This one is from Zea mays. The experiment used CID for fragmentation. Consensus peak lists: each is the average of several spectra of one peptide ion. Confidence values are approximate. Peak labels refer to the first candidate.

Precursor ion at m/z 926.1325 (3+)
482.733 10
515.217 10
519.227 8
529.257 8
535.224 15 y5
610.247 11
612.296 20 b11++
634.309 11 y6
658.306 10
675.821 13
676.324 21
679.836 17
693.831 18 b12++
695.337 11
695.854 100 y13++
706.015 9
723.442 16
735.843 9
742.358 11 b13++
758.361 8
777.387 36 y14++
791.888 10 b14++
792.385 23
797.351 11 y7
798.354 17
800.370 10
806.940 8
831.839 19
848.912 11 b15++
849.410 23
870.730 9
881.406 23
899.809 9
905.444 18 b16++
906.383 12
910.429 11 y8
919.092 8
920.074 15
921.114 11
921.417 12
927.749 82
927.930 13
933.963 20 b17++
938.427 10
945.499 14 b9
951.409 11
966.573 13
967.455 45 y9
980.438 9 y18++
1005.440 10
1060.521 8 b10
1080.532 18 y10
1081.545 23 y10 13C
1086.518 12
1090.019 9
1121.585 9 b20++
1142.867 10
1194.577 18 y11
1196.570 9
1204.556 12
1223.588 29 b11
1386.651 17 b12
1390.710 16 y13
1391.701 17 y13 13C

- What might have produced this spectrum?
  {"IEVHQPIAGN[Deamidated]YYPVNLGIYVEDGSK": "90%", "IEVHQ[Deamidated]PIAGNYYPVNLGIYVEDGSK": "5%"}

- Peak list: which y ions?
  y5, y6, y7, y8, y9, y10, y11, y13, y14 and y18.